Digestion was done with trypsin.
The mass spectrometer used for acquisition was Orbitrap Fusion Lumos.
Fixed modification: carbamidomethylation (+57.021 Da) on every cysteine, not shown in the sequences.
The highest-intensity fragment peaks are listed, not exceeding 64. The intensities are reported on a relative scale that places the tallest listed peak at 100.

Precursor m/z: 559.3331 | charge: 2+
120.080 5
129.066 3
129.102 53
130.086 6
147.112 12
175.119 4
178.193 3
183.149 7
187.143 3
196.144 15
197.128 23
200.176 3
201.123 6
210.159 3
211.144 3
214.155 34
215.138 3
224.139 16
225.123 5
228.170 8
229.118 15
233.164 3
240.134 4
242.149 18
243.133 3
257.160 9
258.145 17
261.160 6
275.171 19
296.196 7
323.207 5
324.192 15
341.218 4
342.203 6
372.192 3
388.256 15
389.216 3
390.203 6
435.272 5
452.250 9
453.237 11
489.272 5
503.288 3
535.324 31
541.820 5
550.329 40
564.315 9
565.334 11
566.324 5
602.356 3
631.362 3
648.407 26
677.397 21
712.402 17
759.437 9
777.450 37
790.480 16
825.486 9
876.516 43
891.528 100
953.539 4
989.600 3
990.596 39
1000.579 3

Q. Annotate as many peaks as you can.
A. y1 +K = 147.112, y2 +Q = 275.171, y3 +L = 388.256, y4 +F = 535.324, y5 +I = 648.407, y6 +E = 777.450, y7 +V = 876.516, y8 +L = 989.600, b2 +QL = 242.149, b3 +V = 341.218, y1-H2O = 129.102, y1-NH3 = 130.086, y2-H2O = 257.160, y2-NH3 = 258.145, y6-H2O = 759.437, b2-H2O = 224.139, b2-NH3 = 225.123, b3-H2O = 323.207, b3-NH3 = 324.192, b4-H2O = 452.250, b4-NH3 = 453.237, b5-H2O = 565.334, b6-H2O = 712.402, b7-H2O = 825.486, b8-H2O = 953.539, a2 = 214.155, precursor-H2O(2+) = 550.329, internal VE-CO = 201.123, internal EI-CO = 215.138, internal VE = 229.118, internal IF-CO = 233.164, internal EI = 243.133, internal IF = 261.160, internal LVE = 342.203, internal EIF-H2O = 372.192, internal FLQ = 389.216, internal EIF = 390.203, internal VEIF = 489.272, internal EIFL = 503.288, imm(F) = 120.080

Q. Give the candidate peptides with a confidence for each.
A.
#1 QLVEIFLQK	99%
Apparently also in the isolation window: KVTILELFR (2+, m/z 559.85): y1 = 175.119, b2 = 228.170, y3 = 435.272, y4 = 564.315, y5 = 677.397, y6 = 790.480, y7 = 891.528, y8 = 990.596